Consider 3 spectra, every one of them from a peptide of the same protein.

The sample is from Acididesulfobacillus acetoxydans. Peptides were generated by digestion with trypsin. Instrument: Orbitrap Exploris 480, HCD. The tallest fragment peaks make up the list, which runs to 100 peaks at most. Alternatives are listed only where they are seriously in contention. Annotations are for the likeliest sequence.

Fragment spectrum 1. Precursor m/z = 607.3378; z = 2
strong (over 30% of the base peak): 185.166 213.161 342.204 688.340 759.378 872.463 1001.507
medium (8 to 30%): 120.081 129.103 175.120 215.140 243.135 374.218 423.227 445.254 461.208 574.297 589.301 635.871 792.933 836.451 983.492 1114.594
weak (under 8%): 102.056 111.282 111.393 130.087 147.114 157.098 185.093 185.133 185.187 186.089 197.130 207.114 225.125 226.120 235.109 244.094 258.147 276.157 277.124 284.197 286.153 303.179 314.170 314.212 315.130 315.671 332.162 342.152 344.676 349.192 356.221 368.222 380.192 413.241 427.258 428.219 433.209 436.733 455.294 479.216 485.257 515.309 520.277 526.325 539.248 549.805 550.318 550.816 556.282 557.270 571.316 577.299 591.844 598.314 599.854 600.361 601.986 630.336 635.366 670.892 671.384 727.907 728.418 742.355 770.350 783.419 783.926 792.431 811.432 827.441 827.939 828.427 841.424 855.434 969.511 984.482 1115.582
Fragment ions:
  175.120 y1
  303.179 y2
  374.218 y3
  445.254 y4
  574.297 y5
  688.340 y6
  344.676 y6++
  759.378 y7
  380.192 y7++
  872.463 y8
  436.733 y8++
  1001.507 y9
  1114.594 y10
  213.161 b2
  342.204 b3
  526.325 b5
  286.153 y2-NH3
  556.282 y5-H2O
  557.270 y5-NH3
  742.355 y7-NH3
  855.434 y8-NH3
  983.492 y9-H2O
  984.482 y9-NH3
  185.166 a2
  314.212 a3
  186.089 int AN
  215.140 int LE-CO
  225.125 int LE-H2O
  243.135 int LE
  244.094 int NE
  315.130 int ANE
  356.221 int LEL
  427.258 int LELA
  428.219 int ELAN
  102.056 imm(E)
Proposed peptide: VLELANEAAQR
Assignment confidence: 99%
Could also be: -

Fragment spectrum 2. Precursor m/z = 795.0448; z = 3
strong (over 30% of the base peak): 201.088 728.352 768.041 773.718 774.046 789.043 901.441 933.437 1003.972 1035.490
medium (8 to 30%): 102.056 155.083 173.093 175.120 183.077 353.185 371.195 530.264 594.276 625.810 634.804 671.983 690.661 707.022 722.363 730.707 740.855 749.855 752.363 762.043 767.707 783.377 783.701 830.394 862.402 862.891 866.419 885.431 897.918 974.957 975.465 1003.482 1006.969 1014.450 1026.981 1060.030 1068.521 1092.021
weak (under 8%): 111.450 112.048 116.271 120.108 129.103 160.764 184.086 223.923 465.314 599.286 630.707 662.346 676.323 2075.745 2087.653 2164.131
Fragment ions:
  175.120 y1
  594.276 y5
  722.363 y6
  885.431 y7
  862.402 y14++
  897.918 y15++
  933.437 y16++
  1006.969 y17++
  1035.490 y18++
  690.661 y18+++
  1092.021 y19++
  728.352 y19+++
  201.088 b2
  371.195 b4
  1068.521 b10
  599.286 b11++
  634.804 b12++
  749.855 b14++
  830.394 y14-CH4SO++
  901.441 y16-CH4SO++
  1003.482 y18-CH4SO++
  1026.981 y18-NH3++
  1060.030 y19-CH4SO++
  183.077 b2-H2O
  353.185 b4-H2O
  625.810 b12-H2O++
  676.323 b13-H2O++
  740.855 b14-H2O++
  102.056 a1
  173.093 a2
  773.718 parent-CH4SO+++
  789.043 parent-H2O+++
  774.046 parent-CH4SO+++ isotope
Proposed peptide: EALGFAAHRDEATEYKNM[Oxidation]SAR
Assignment confidence: 99%
Could also be: -

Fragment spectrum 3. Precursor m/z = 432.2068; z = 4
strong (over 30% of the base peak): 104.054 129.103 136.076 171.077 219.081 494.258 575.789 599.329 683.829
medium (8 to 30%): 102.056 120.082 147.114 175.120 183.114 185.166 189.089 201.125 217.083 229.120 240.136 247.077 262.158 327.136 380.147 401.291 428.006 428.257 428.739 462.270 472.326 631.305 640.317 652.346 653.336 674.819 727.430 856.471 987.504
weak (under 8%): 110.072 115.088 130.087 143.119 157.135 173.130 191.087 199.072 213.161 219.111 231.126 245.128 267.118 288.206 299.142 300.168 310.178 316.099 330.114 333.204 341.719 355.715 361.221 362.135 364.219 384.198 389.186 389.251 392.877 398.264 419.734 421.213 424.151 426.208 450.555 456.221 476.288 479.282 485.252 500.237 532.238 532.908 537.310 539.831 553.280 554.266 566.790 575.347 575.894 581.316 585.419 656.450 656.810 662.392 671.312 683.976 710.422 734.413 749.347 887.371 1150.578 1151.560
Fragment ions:
  175.120 y1
  361.221 y3
  462.270 y4
  599.329 y5
  300.168 y5++
  727.430 y6
  364.219 y6++
  856.471 y7
  428.739 y7++
  987.504 y8
  494.258 y8++
  1150.578 y9
  575.789 y9++
  384.198 y9+++
  640.317 y10++
  683.829 y11++
  456.221 y11+++
  749.347 y12++
  229.120 b2
  245.128 y2-NH3
  581.316 y5-H2O
  419.734 y7-H2O++
  485.252 y8-H2O++
  566.790 y9-H2O++
  631.305 y10-H2O++
  674.819 y11-H2O++
  201.125 a2
  189.089 int SE-CO
  191.087 int MS-CO
  199.072 int SE-H2O
  217.083 int SE
  219.081 int MS
  247.077 int DM
  362.135 int SEY-H2O
  380.147 int SEY
  389.186 int MEK
  102.056 imm(E)
  104.054 imm(M)
  110.072 imm(H)
  136.076 imm(Y)
Proposed peptide: IDMSEYMEKHTVSR
Assignment confidence: 99%
Could also be: -
Probable co-eluting peptide: GKKVPEALAILR, 3+, precursor 432.28. Ions: y2 288.206, y3 401.291, y4 472.326, y6 656.450, b7 710.422

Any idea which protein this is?
ATP-dependent Clp protease ATP-binding subunit signature (DEACI_0692, A0A8S0VVS2).

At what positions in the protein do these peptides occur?
VLELANEAAQR (86-96), IDMSEYMEKHTVSR (581-594), EALGFAAHRDEATEYKNMSAR (677-697).

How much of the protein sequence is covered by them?
Of 815 residues, they cover 46 (6%).